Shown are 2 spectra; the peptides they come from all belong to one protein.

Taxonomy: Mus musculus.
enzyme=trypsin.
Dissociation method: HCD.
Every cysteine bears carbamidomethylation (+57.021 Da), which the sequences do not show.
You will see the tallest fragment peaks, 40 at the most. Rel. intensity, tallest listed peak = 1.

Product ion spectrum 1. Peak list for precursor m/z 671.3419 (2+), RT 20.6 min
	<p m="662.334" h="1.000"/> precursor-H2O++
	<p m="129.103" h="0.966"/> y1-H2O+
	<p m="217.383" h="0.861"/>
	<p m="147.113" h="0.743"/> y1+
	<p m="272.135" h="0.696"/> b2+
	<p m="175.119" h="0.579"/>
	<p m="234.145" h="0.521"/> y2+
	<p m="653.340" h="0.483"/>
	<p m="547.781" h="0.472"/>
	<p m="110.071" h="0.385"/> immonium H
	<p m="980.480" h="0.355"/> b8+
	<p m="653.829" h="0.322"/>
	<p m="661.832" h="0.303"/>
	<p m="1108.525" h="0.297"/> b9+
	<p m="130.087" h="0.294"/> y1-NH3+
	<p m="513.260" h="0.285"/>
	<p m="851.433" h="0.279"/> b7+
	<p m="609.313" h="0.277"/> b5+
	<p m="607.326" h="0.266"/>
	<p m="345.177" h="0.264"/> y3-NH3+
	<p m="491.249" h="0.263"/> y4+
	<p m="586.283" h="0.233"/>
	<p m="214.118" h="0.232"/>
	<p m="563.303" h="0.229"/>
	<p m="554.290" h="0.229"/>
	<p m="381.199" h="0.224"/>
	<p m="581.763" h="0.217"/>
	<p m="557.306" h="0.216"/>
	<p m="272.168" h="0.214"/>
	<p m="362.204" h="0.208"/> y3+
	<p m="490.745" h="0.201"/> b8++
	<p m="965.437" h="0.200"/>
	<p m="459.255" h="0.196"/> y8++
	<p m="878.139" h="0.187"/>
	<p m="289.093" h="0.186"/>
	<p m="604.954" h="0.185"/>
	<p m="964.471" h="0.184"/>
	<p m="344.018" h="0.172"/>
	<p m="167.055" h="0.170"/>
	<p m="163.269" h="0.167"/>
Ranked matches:
1. RDH[Oxidation]ALLEEQSK (0.85)
2. something unlisted (0.15)

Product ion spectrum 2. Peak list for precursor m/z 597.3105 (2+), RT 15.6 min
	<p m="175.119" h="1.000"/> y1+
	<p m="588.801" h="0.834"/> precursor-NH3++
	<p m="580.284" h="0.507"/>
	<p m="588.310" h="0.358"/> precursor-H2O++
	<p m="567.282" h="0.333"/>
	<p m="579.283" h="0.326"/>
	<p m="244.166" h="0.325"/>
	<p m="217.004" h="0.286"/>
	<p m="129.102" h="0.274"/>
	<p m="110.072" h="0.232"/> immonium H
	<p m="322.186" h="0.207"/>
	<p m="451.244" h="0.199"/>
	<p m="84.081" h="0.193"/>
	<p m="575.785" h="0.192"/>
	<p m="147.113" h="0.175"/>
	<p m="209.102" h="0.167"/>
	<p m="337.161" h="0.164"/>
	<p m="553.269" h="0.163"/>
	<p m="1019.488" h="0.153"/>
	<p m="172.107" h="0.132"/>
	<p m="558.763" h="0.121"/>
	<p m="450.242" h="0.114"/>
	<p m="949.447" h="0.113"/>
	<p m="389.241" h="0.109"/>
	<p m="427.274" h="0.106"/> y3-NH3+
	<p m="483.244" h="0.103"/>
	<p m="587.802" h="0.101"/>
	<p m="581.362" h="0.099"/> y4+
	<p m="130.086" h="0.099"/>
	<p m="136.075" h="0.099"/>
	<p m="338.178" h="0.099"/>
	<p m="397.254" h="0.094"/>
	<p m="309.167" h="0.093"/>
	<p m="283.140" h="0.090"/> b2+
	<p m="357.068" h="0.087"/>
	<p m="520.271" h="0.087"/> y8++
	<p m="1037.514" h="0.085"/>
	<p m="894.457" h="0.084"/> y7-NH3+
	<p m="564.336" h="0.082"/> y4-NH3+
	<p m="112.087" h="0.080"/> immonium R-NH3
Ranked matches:
1. [Delta:H(2)C(2)]-QQSNEHLRR (0.90)

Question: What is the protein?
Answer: Alpha-actinin-4 (Actn4, P57780).

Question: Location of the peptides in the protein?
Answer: RDHALLEEQSK (634-644), QQSNEHLRR (645-653).

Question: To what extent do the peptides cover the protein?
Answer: 2% of the protein: 20 of 912 residues.